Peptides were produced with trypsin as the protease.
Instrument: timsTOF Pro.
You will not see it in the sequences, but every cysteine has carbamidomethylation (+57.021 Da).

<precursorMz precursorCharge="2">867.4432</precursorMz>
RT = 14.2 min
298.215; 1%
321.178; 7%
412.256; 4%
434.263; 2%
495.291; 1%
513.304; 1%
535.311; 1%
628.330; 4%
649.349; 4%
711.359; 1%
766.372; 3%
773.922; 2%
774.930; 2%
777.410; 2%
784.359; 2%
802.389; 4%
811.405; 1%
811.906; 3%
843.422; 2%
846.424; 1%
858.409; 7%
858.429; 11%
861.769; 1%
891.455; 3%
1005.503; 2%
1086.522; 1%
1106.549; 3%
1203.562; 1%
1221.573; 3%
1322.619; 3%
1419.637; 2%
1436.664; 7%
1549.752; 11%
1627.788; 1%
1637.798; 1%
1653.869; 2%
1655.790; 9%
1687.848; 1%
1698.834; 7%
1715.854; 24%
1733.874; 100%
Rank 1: IALNTDTNNQNTISSK, probability 0.99
Modified residues: none; Theoretical neutral mass: 1732.8592 Da; Precursor error: +7.3 ppm; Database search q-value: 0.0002; From protein: Kelch domain-containing protein, putative (PBANKA_0922500, A0A509ALS9); Organism: Plasmodium berghei; Precursor neutral mass: 1732.872 Da; Residues whose order the peaks leave open: I1-A2, S14-K16
Marked peaks: 321.178 (y3 +SSK), 434.263 (y4 +I), 535.311 (y5 +T), 649.349 (y6 +N), 777.410 (y7 +Q), 891.455 (y8 +N), 1005.503 (y9 +N), 1106.549 (y10 +T), 1221.573 (y11 +D), 1322.619 (y12 +T), 1436.664 (y13 +N), 1549.752 (y14 +L), 298.215 (b3 +IAL), 412.256 (b4 +N), 513.304 (b5 +T), 628.330 (b6 +D), 843.422 (b8 +TN), 1203.562 (y11-H2O), 1419.637 (y13-NH3), 766.372 (y14-H2O++), 802.389 (y15-NH3++), 495.291 (b5-H2O), 858.429 (precursor-H2O++), 1733.874 (precursor)